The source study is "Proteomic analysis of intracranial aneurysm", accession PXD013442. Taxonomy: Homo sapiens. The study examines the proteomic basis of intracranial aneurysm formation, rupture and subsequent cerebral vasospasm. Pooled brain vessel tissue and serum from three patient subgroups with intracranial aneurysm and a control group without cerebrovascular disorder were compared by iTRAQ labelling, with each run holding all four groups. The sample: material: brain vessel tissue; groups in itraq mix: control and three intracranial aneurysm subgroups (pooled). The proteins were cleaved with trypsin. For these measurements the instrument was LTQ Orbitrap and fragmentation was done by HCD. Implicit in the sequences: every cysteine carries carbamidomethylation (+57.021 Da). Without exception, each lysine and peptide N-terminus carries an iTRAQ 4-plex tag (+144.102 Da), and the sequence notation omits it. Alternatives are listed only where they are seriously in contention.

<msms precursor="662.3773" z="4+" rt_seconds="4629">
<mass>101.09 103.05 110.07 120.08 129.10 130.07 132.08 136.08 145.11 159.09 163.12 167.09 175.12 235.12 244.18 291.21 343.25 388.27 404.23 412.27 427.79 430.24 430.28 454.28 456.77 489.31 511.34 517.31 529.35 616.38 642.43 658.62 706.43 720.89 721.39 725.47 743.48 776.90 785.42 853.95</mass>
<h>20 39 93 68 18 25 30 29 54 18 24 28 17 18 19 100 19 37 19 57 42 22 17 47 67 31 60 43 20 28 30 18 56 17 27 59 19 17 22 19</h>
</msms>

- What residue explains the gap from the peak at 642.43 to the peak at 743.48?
  Gap 101.05: threonine (T), residue mass 101.05.

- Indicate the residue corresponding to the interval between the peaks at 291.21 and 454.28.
  The match is tyrosine (Y): gap 163.07, residue mass 163.06.

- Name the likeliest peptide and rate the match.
  VVSVLTVVHQDWLNGKEYK
Posterior probability: 0.99

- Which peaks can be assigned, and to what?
  y(1) = 291.21 | imm H = 110.07 | y(5) 2+ = 456.77 | b(4)-H2O = 511.34 | b(6)-H2O = 725.47 | b(3)-H2O = 412.27 | intact tag = 145.11 | y(2) = 454.28 | b(5) = 642.43 | imm Y = 136.08 | y(9) 2+ isotope = 721.39 | b(4) = 529.35 | b(6) = 743.48 | b(1) = 244.18 | b(2) = 343.25 | imm W = 159.09 | y(9) 2+ = 720.89 | b(3) = 430.28

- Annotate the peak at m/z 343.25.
  Ion: b(2). m/z: 343.25. Corresponds to the first 2 residues (VV), charge 1+.

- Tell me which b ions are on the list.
  b1, b2, b3, b4, b5 and b6.

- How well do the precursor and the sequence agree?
  The theoretical m/z is 662.3799, which gives an error of -4.0 ppm.

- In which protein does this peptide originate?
  Immunoglobulin heavy constant gamma 2 (IGHG2, P01859), residues 181 to 199.